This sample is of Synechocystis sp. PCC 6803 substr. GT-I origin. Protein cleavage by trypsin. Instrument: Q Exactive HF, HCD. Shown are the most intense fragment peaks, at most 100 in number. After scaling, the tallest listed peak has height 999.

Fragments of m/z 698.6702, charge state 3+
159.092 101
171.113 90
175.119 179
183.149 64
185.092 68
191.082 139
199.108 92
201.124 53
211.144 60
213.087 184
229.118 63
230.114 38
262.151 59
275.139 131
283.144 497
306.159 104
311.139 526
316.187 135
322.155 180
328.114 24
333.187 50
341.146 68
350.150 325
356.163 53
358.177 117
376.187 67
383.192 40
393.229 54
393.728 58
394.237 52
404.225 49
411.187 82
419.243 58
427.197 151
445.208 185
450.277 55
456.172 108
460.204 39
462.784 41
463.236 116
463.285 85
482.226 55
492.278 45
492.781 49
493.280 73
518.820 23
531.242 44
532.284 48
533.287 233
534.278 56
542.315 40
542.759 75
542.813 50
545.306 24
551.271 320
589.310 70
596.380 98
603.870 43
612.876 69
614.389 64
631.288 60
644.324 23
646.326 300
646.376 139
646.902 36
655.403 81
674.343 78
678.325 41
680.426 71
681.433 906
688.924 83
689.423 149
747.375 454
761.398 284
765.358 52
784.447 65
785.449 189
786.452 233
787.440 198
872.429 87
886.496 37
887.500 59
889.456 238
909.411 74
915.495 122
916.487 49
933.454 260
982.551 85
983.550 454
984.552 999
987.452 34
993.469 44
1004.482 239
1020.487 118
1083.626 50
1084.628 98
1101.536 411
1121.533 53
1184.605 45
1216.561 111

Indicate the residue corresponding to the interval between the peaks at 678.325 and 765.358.
Taking the difference yields 87.033, in agreement with serine (S), residue mass 87.032.

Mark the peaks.
175.119 y1 +R; 306.159 y2 +M; 419.243 y3 +L; 533.287 y4 +N; 646.376 y5 +I; 761.398 y6 +D; 889.456 y7 +Q; 1004.482 y8 +D; 1101.536 y9 +P; 551.271 y9^2; 1216.561 y10 +D; 350.150 b2 +YW; 463.236 b3 +L; 678.325 b6 +ASG; 765.358 b7 +S; 993.469 b9 +ID; 872.429 y7-NH3; 987.452 y8-NH3; 542.759 y9-NH3^2; 322.155 a2; 328.114 DPD internal; 341.146 PDQ internal; 456.172 DPDQ internal; 159.092 Imm-W

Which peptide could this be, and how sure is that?
YWLASGSIDPDQDINLMR
P(correct): 99%
Also possible: none close

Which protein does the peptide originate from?
Nitrate import ATP-binding protein NrtC (nrtC, P73450), residues 417 to 434.